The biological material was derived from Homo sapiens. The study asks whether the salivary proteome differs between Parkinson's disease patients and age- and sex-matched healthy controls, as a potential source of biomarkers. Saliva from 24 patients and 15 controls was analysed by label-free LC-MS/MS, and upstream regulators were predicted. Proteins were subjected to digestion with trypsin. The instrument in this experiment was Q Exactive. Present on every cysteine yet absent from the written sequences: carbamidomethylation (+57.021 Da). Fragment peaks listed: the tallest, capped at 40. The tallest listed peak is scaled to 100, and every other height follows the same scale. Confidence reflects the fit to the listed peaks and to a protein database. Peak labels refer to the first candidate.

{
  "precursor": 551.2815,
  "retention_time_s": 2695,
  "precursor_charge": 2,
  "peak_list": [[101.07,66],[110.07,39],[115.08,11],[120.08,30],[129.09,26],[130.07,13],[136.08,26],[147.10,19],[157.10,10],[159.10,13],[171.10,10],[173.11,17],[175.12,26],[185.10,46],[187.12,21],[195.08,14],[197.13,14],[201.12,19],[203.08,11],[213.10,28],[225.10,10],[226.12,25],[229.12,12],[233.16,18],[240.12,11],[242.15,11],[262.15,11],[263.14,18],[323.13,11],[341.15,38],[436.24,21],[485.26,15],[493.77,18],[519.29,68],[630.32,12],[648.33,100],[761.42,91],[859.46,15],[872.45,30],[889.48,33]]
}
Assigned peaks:
- 648.33: y6
- 761.42: y7
- 519.29: y5
- 101.07: Q immonium
- 341.15: b3
- 889.48: y8
- 872.45: y8-NH3
- 175.12: y1
- 226.12: int. PQ
- 436.24: y8-H2O 2+
- 493.77: y9 2+
- 485.26: y9-NH3 2+
- 195.08: b2-H2O
- 630.32: y6-H2O
- 323.13: b3-H2O
- 262.15: y2
- 242.15: int. QL
Plausible peptides:
1) DPQLEGSLSR | 99%
Monoisotopic mass: 1100.5462 Da
Matched intensity: 57%
Bond coverage: 7 of 9
Observed mass: 1100.548 Da
Order taken from the database: G6-L8